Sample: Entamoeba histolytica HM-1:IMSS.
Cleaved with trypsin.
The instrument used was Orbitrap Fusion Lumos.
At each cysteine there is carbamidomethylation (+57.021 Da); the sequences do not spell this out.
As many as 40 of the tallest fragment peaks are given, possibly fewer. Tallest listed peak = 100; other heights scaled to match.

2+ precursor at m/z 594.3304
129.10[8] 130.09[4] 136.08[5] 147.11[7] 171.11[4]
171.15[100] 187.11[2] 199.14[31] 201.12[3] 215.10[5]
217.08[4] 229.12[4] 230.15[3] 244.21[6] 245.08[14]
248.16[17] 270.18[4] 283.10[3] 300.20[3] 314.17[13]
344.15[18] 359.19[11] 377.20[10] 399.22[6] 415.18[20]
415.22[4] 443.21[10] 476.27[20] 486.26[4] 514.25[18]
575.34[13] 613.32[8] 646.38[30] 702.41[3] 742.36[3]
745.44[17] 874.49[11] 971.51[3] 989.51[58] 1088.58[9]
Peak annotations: 147.11 = y1 +K, 248.16 = y2 +T, 377.20 = y3 +E, 476.27 = y4 +V, 575.34 = y5 +V, 646.38 = y6 +A, 745.44 = y7 +V, 874.49 = y8 +E, 989.51 = y9 +D, 1088.58 = y10 +V, 199.14 = b2 +VV, 314.17 = b3 +D, 443.21 = b4 +E, 613.32 = b6 +VA, 129.10 = y1-18, 130.09 = y1-17, 230.15 = y2-18, 359.19 = y3-18, 971.51 = y9-18, 486.26 = y9-18^2+, 171.15 = a2, 415.22 = a4, 171.11 = int. VA, 187.11 = int. VD-28, 201.12 = int. EV-28, 215.10 = int. VD, 217.08 = int. DE-28, 229.12 = int. EV, 245.08 = int. DE, 270.18 = int. VAV, 344.15 = int. VDE, 399.22 = int. EVAV, 415.18 = int. DEVA
Proposed sequence: VVDEVAVVETK [0.99]
Modifications: none; Molecular formula: C52H90N12O19; Precursor error: +1.5 ppm; Backbone bonds with an ion: 10 of 10; Observed mass: 1186.646 Da